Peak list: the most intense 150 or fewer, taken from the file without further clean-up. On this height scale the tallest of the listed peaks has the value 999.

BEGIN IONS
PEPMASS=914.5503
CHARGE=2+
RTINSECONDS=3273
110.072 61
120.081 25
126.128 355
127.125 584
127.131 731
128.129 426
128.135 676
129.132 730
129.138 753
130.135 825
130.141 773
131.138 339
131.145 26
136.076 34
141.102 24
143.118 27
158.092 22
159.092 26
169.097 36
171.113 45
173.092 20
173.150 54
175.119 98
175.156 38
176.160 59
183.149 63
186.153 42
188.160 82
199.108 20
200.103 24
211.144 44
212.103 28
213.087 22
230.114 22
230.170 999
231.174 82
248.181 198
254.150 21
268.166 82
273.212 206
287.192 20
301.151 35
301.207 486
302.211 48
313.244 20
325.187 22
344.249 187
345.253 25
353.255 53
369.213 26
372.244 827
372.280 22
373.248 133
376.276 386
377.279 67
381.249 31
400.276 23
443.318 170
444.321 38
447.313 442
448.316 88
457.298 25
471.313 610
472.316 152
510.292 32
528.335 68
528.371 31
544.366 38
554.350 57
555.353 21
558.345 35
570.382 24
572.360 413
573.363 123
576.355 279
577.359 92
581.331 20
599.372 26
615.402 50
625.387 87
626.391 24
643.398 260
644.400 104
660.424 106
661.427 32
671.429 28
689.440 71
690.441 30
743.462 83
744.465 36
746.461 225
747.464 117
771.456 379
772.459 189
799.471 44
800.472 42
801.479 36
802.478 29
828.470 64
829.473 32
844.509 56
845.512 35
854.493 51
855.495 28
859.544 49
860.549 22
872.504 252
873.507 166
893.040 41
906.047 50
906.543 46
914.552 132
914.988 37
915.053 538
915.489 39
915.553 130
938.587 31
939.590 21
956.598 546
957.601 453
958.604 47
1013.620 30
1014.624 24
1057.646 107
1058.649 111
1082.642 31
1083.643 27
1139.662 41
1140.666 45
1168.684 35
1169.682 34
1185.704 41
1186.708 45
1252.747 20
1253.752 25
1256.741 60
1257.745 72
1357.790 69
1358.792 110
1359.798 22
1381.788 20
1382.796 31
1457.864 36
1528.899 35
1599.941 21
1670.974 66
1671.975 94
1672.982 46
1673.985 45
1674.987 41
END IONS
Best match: [TMT6plex]-AAVTAQTPLGIEAK[TMT6plex] (confident)
Theoretical neutral mass: 1827.0871 Da; Precursor mass error: -0.6 ppm; Bond coverage: 13 of 13; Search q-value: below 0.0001; From protein: Adenylate kinase (adk, Q31L26); Residues: 38-51; Measured neutral mass: 1827.086 Da
Peak assignments:
126.128	reporter ion
127.125	reporter ion
127.131	reporter ion
128.129	reporter ion
128.135	reporter ion
129.132	reporter ion
129.138	reporter ion
130.135	reporter ion
130.141	reporter ion
131.138	reporter ion
131.145	reporter ion
143.118	int. AV-CO
171.113	int. AV
173.092	int. TA
183.149	int. PL-CO
199.108	int. TP
200.103	int. AQ
211.144	int. PL
212.103	int. QT-H2O
230.114	int. QT
230.170	tag ion
231.174	tag ion isotope
268.166	int. PLG
273.212	a1
301.151	int. TAQ
301.207	b1
302.211	b1 isotope
344.249	a2
345.253	a2 isotope
369.213	int. TPLG
372.244	b2
373.248	b2 isotope
376.276	y1
377.279	y1 isotope
381.249	int. PLGI
443.318	a3
444.321	a3 isotope
447.313	y2
448.316	y2 isotope
471.313	b3
472.316	b3 isotope
510.292	int. PLGIE
544.366	a4
554.350	b4-H2O
555.353	b4-H2O isotope
558.345	y3-H2O
572.360	b4
573.363	b4 isotope
576.355	y3
577.359	y3 isotope
581.331	int. PLGIEA
615.402	a5
625.387	b5-H2O
626.391	b5-H2O isotope
643.398	b5
644.400	b5 isotope
671.429	y4-H2O
689.440	y4
690.441	y4 isotope
743.462	a6
744.465	a6 isotope
746.461	y5
747.464	y5 isotope
771.456	b6
772.459	b6 isotope
844.509	a7
845.512	a7 isotope
854.493	b7-H2O
855.495	b7-H2O isotope
859.544	y6
860.549	y6 isotope
872.504	b7
873.507	b7 isotope
914.552	p²⁺
938.587	y7-H2O
939.590	y7-H2O isotope
956.598	y7
957.601	y7 isotope
958.604	y7 2nd isotope
1057.646	y8
1058.649	y8 isotope
1082.642	b9
1083.643	b9 isotope
1139.662	b10
1140.666	b10 isotope
1168.684	y9-NH3
1169.682	y9-NH3 isotope
1185.704	y9
1186.708	y9 isotope
1252.747	b11
1253.752	b11 isotope
1256.741	y10
1257.745	y10 isotope
1357.790	y11
1358.792	y11 isotope
1359.798	y11 2nd isotope
1381.788	b12
1382.796	b12 isotope

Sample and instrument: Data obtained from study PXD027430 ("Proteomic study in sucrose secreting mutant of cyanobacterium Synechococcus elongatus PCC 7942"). Derived from Synechococcus elongatus PCC 7942 = FACHB-805. Conditions of this sample: strain: PCC 7942. Digestion enzyme: trypsin. MS instrument: Q Exactive HF.